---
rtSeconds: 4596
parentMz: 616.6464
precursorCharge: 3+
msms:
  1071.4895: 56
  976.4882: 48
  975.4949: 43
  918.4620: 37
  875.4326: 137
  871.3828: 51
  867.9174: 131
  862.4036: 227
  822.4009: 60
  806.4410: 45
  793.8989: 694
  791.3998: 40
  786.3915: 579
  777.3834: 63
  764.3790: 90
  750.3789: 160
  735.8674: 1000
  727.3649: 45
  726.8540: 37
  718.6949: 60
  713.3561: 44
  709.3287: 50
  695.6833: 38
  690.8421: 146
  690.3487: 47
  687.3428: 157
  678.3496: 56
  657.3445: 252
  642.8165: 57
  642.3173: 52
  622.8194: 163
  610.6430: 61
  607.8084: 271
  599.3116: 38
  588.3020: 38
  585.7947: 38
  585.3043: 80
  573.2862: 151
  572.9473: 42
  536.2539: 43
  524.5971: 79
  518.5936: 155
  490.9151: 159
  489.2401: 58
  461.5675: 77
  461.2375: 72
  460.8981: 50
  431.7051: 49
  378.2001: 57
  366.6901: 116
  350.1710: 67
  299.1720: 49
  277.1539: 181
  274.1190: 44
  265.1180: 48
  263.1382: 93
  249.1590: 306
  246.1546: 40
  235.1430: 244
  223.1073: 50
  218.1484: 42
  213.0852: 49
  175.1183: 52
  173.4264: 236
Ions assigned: y1 (175.1183); y2 (246.1546); y7^2 (366.6901); y11^2 (573.2862); y12^2 (622.8194); y13^2 (687.3428); y14^2 (735.8674); y14^3 (490.9151); y15^2 (786.3915); y15^3 (524.5971); y16^2 (867.9174); b2 (277.1539); b3 (378.2001); y14-H2O^2 (726.8540); y15-H2O^2 (777.3834); b14-H2O^2 (764.3790); a2 (249.1590); parent-H2O^3 (610.6430); internal YT (265.1180); internal NLA (299.1720)
Possible identities:
* IYTPEVNLADDRASGAR (99%)
Modified residues: none
Calculated mass: 1846.9173 Da
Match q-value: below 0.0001
Measured neutral mass: 1846.917 Da

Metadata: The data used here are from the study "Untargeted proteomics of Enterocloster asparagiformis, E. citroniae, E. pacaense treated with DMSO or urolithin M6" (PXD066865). Recorded for this sample: material: cell lysate; treatment: vehicle (DMSO); time: 4 h. Peptides were generated by digestion with trypsin. Analysis was carried out on Orbitrap Fusion.